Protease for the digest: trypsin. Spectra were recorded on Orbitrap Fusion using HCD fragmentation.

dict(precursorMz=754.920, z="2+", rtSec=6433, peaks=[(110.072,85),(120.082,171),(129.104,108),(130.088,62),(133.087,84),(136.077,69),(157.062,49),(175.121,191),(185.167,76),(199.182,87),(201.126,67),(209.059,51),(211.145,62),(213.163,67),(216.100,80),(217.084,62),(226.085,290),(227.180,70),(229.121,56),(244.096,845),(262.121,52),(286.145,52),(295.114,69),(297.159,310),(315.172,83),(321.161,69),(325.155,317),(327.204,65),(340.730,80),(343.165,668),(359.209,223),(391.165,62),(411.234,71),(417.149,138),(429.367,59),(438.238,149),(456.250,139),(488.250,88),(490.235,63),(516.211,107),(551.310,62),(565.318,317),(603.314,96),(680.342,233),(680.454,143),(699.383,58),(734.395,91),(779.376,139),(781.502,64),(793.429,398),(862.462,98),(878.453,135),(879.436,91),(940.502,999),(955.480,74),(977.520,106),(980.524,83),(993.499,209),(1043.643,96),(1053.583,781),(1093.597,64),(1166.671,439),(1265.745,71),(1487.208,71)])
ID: ENVLLFIDNIYR [near certain]
Explained intensity: 66%
Bond coverage: 8 of 11
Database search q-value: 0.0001
Residues the ladder does not order: E1-N2, N9-Y11
Peak identities: imm. F at 120.082, imm. Y at 136.077, y1 at 175.121, int VL-CO at 185.167, int LL-CO at 199.182, int ID-CO at 201.126, int VL at 213.163, a2 at 216.100, b2-H2O at 226.085, int LL at 227.180, int ID at 229.121, b2 at 244.096, a3 at 315.172, y2-NH3 at 321.161, b3-H2O at 325.155, int NVL at 327.204, b3 at 343.165, b4-H2O at 438.238, b4 at 456.250, int FIDN at 490.235, y4 at 565.318, y5 at 680.342, b6-NH3 at 699.383, y6 at 793.429, y7 at 940.502, y8 at 1053.583, y9 at 1166.671, y10 at 1265.745